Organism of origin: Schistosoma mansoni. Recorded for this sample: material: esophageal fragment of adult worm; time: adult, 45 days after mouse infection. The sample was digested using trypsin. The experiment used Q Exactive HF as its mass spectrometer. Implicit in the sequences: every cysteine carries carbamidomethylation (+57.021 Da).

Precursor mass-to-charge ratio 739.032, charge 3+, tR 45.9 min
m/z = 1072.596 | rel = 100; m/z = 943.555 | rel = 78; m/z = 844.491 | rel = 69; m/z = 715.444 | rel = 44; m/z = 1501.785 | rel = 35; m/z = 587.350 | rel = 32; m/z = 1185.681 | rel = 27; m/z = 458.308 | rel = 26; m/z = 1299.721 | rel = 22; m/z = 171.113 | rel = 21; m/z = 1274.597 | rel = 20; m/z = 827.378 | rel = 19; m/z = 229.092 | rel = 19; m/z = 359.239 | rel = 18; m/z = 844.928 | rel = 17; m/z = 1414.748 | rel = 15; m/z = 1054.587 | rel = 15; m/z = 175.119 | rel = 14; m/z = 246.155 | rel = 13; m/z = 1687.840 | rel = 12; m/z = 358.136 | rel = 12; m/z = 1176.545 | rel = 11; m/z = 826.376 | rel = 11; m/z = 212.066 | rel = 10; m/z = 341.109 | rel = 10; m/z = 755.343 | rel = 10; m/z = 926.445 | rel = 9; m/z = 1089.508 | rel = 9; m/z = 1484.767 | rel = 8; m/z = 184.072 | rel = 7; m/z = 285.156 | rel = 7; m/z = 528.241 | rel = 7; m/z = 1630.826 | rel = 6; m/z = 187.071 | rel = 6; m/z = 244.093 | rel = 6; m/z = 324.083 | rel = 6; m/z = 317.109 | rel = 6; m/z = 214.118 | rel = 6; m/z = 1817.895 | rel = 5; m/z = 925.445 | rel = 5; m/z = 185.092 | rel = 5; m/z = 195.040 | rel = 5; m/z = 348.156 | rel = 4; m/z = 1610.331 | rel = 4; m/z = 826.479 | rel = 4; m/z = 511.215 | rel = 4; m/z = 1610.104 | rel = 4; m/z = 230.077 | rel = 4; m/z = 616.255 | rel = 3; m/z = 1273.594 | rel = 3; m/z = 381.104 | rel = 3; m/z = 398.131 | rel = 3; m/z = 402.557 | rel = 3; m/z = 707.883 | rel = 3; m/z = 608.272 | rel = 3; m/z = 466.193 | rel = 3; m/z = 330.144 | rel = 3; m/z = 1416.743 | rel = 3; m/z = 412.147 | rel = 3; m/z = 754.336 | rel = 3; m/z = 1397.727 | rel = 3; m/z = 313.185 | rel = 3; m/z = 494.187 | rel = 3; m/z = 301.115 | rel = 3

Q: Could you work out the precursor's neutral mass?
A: It comes to 2214.074 Da, via (m/z − 1.00728) × 3.

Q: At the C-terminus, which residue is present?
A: R = arginine.

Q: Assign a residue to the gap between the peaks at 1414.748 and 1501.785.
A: The separation is 87.037, consistent with serine (S) at residue mass 87.032.

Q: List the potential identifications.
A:
1) AVNNEGESDNLEVEKEVLAR	99%

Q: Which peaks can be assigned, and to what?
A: 1072.596: y9, 943.555: y8, 844.491: y7, 715.444: y6, 1501.785: y13, 587.350: y5, 1185.681: y10, 458.308: y4, 1299.721: y11, 171.113: b2, 229.092: NN internal, 359.239: y3, 1414.748: y12, 1054.587: y9-18, 175.119: y1, 246.155: y2, 1687.840: y15, 358.136: NNE internal, 1484.767: y13-17, 285.156: b3, 528.241: b5, 1630.826: y14, 187.071: EG internal, 244.093: NE internal, 317.109: SDN internal, 214.118: VN internal, 826.479: y7-18, 511.215: b5-17, 230.077: DN internal, 707.883: y12^2, 1397.727: y12-17, 301.115: NEG internal

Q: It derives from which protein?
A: non-specific serine/threonine protein kinase (A0A5K4ELN3), residues 1133 to 1152 (other genes whose proteins hold it: 1).